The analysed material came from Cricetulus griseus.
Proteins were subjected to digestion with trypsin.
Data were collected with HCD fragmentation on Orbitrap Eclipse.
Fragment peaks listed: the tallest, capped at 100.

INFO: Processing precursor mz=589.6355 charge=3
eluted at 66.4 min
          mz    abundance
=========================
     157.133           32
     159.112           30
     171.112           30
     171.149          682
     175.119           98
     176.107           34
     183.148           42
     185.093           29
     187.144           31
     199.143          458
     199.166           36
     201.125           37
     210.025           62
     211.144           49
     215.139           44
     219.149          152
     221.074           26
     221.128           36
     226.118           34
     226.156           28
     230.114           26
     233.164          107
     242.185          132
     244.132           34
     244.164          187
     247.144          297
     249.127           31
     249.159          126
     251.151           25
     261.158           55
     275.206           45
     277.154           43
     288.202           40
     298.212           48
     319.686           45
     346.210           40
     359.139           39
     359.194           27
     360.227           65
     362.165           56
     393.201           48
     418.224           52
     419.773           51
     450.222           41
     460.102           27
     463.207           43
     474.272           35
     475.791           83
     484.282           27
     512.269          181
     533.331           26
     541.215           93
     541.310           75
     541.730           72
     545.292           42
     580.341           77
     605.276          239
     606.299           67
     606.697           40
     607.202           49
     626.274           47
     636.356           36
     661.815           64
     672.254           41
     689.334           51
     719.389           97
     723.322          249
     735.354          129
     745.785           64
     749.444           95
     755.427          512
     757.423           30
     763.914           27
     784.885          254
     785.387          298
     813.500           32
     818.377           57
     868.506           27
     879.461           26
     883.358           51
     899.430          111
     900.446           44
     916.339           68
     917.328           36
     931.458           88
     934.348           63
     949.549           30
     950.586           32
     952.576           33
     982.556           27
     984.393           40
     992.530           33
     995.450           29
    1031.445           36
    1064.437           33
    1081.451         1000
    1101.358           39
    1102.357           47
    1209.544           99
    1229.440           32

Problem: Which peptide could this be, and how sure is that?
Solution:
#1 VVVFIKPTC[+57.0215]PYC[+57.0215]QR (near certain)

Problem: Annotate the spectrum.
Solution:
mz,ion
171.15,a(2)
175.12,y(1)
199.14,b(2)
219.15,int(VF-CO)
226.16,int(KP)
233.16,int(FI-CO)
242.19,int(IK)
247.14,int(VF)
261.16,int(FI)
298.21,b(3)
346.21,int(VVF)
359.14,int(PTC[+57.0215])
360.23,int(VFI)
362.17,y(5)++
463.21,y(3)
605.28,y(9)++
626.27,y(4)
661.82,y(10)++
723.32,y(5)
735.35,y(11)++
784.89,y(12)++
785.39,y(12)++ isotope
883.36,y(6)
984.39,y(7)
1064.44,y(8)-NH3
1081.45,y(8)
1209.54,y(9)

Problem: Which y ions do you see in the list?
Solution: y1, y3, y4, y5, y6, y7, y8, y9, y10, y11 and y12.

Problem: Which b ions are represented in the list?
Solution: b2 and b3.